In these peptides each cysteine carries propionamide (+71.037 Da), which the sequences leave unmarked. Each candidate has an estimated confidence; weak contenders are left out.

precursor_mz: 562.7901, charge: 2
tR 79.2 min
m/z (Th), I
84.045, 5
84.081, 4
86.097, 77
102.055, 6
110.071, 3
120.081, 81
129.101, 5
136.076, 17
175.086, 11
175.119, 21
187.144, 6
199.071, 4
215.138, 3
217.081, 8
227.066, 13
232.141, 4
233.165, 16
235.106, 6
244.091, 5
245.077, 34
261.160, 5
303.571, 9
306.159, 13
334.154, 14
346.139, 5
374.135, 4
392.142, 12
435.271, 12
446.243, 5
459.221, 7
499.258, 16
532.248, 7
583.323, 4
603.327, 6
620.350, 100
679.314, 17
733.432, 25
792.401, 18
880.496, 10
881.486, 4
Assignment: EDFIGQFLR
Chance of being right: 99%
Mods: none; Precursor error: -0.5 ppm; Precursor neutral mass: 1123.566 Da; Order taken from the database: E1-D2, G5-Q6, F7-L8
Fragment assignments: y1 (175.119), y3 (435.271), y5 (620.350), y6 (733.432), y7 (880.496), b2 (245.077), b3 (392.142), y5-NH3 (603.327), b2-H2O (227.066), b3-H2O (374.135), a1 (102.055), a2 (217.081), internal FI-CO (233.165), internal FI (261.160), immonium E-H2O (84.045), immonium L/I (86.097), immonium F (120.081)

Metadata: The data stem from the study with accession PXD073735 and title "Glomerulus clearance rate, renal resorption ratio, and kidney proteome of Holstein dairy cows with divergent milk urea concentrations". Taxonomy: Bos taurus. Recorded for this sample: strain: German Holstein; material: kidney cortex and medulla; medium: total mixed ration, 15% crude protein. Proteins were cut into peptides with trypsin. MS instrument: Q Exactive HF.